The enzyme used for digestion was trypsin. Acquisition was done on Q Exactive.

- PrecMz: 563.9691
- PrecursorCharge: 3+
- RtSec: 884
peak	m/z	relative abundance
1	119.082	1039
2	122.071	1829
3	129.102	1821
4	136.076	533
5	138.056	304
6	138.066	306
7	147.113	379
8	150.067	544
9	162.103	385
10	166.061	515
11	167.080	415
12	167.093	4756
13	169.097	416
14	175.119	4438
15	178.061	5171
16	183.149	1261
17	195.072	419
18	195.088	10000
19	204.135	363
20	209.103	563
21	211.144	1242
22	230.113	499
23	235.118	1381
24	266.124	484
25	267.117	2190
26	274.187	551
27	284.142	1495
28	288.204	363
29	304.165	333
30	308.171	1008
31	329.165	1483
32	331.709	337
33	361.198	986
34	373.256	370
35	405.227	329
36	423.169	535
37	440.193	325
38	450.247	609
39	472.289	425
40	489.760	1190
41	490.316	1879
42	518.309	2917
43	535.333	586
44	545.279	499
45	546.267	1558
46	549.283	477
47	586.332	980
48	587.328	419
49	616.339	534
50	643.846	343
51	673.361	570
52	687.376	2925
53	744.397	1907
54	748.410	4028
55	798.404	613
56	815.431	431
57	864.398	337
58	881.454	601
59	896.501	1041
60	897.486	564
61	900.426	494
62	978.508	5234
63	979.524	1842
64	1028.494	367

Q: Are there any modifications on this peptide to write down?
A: None.

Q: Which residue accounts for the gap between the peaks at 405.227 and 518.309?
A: For a gap of 113.082, the match is leucine or isoleucine (L/I), with residue mass 113.084.

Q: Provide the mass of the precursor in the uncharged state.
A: Using (m/z − 1.00728) × 3, the mass is 1688.885 Da.

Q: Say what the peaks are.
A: [(167.093, "a2"), (175.119, "y1"), (183.149, "internal-PL-CO"), (195.088, "b2"), (209.103, "internal-HA"), (211.144, "internal-PL"), (235.118, "internal-HP"), (274.187, "y2"), (308.171, "internal-LGH"), (405.227, "b4"), (489.760, "y9^2"), (490.316, "a5"), (518.309, "b5"), (549.283, "y10-H2O^2"), (586.332, "y5"), (673.361, "y6"), (744.397, "y7"), (748.410, "y14^2"), (881.454, "y8"), (978.508, "y9")]

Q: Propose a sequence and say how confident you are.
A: GHPLLGHPHASPSQVR - 0.99

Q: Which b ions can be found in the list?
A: b2, b4 and b5.

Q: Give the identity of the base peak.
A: The ion b2 gives the peak at m/z 195.088; it corresponds to the first 2 residues (GH), charge 1+.